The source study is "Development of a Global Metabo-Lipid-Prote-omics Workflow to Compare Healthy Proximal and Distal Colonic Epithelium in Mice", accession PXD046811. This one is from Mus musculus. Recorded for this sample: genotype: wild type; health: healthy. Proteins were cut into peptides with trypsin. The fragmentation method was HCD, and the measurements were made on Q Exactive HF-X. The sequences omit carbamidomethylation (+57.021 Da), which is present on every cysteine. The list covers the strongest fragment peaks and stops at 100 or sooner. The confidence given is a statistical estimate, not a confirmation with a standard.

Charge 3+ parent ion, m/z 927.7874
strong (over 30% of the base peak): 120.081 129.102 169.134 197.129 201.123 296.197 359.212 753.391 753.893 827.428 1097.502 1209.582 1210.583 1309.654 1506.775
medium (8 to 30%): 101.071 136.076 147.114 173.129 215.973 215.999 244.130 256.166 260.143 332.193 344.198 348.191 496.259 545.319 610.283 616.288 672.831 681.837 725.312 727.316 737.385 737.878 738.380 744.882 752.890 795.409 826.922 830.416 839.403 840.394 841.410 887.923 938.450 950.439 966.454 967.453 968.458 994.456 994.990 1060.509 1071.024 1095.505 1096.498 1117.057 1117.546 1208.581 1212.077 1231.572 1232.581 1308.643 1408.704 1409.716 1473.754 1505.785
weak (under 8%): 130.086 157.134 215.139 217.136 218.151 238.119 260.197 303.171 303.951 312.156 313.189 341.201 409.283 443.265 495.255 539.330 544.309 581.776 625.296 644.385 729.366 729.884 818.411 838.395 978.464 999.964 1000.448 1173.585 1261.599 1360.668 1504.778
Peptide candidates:
  MKVPDVLFYDNVQHMVVMEDMLK | 0.90
Modified residues: none | Chemical formula: C124H197N29O35S4 | Precursor error: -0.2 ppm | Share of listed intensity explained: 20% | Bond coverage: 9 of 22 | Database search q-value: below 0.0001 | Protein: von Willebrand factor A domain-containing protein 8 (Vwa8, Q8CC88) | Taxon: Mus musculus | Residues whose order the peaks leave open: M1-K2, P4-L7, F8-D10, N11-V12, M15-M21
Fragment assignments:
  101.07 imm Q
  120.08 imm F
  129.10 y1-H2O
  130.09 y1-NH3
  136.08 imm Y
  147.11 y1
  260.14 b2
  260.20 y2
  341.20 b3-H2O
  359.21 b3
  841.41 y21+++
  999.96 y16++
  1095.51 y9
  1097.50 y18-NH3++
  1208.58 b10
  1212.08 y20++
  1232.58 y10
  1261.60 b21++
  1360.67 y11